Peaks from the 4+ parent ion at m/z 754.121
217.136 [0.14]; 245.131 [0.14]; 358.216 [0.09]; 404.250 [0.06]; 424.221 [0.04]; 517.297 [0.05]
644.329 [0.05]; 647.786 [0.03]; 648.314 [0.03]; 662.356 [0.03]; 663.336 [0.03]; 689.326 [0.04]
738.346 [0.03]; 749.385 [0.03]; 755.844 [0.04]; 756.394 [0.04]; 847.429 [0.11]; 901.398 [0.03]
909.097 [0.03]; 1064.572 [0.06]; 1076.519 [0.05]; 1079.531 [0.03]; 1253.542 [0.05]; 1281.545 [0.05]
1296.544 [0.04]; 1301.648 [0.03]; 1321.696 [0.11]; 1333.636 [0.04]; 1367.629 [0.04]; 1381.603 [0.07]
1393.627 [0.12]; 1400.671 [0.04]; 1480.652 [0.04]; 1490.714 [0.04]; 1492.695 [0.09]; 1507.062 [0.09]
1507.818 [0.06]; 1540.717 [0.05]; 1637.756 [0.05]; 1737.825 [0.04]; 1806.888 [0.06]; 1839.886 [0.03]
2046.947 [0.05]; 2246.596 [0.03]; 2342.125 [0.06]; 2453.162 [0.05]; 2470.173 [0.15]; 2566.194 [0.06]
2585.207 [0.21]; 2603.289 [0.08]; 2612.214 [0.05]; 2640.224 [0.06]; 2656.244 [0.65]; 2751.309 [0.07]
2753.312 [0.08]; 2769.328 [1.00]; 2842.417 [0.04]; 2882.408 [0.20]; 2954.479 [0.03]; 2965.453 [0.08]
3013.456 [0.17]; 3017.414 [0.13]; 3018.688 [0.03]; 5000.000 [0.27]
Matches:
#1 MLLADQGQSWKEEVVTVETWQEGSLK + a sodium ion in place of a proton (+21.982 Da) (site open) (prob. 40%)
Identified fragments: 2769.33 (y(24)), 2656.24 (y(23)), 2585.21 (y(22)), 2882.41 (y(25)), 3013.46 (precursor), 2470.17 (y(21)), 245.13 (b(2)), 217.14 (a(2)), 847.43 (y(7)), 358.22 (b(3)), 2751.31 (y(24)-H2O), 404.25 (y(4)), 2342.13 (y(20)), 644.33 (y(6)-NH3), 2453.16 (y(21)-NH3), 1737.83 (y(15)-H2O), 424.22 (y(7)²⁺), 749.39 (y(13)²⁺)

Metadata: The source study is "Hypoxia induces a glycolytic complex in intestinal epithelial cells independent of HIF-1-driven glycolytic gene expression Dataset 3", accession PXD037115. The sample comes from Homo sapiens. Recorded for this sample: strain: Caco-2; material: cells. Digestion of the proteins employed trypsin. Source instrument: Q Exactive. Where isotope peaks gave a fragment's charge, it was converted to its singly charged m/z.